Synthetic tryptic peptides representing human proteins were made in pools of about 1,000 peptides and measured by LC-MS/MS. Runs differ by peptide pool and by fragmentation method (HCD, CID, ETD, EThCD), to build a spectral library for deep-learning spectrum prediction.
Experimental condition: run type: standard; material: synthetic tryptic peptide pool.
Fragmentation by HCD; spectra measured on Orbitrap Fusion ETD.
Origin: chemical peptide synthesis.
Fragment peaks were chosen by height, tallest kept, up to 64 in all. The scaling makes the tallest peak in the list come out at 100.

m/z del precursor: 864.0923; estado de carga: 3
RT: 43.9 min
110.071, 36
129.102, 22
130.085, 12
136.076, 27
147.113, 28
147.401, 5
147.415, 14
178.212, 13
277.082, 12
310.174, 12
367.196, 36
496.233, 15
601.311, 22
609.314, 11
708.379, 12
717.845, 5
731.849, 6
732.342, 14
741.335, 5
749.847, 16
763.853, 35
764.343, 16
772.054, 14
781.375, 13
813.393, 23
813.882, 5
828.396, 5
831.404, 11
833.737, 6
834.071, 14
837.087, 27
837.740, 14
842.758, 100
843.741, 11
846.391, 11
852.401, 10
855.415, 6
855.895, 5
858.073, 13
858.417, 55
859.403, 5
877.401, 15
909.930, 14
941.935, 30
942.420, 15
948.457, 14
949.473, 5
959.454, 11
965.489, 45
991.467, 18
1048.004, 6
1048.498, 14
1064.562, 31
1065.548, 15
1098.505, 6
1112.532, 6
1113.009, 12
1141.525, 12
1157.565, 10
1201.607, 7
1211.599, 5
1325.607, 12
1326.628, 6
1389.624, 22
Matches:
#1 M(ox)EANSGRLASELNHVQEVLEGYK (99%)
Modified residues: oxidation on M1
Chemical formula: C109H176N32O39S
Calculated monoisotopic mass: 2589.2493 Da
Neutral mass: 2589.255 Da
Residues whose order the peaks leave open: M1-E2, A3-L8, A9-N13
Interpreted peaks: 147.113 = y_1, 310.174 = y_2, 367.196 = y_3, 496.233 = y_4, 609.314 = y_5, 708.379 = y_6, 965.489 = y_8, 1064.562 = y_9, 1201.607 = y_10, 601.311 = y_10(2+), 858.417 = y_15(2+), 1157.565 = y_21(2+), 772.054 = y_21(3+), 277.082 = b_2, 1389.624 = b_13, 763.853 = b_14(2+), 813.393 = b_15(2+), 877.401 = b_16(2+), 941.935 = b_17(2+), 991.467 = b_18(2+), 1048.004 = b_19(2+), 1112.532 = b_20(2+), 129.102 = y_1-H2O, 130.085 = y_1-NH3, 948.457 = y_8-NH3, 813.882 = y_14-H2O(2+), 1098.505 = b_11-CH4SO, 1211.599 = b_12-CH4SO, 842.758 = p-CH4SO(3+), 858.073 = p-H2O(3+), 110.071 = Imm-H, 136.076 = Imm-Y, 764.343 = b_14(2+) iso1, 949.473 = y_8-NH3 iso1, 1048.498 = b_19(2+) iso1, 1065.548 = y_9 iso1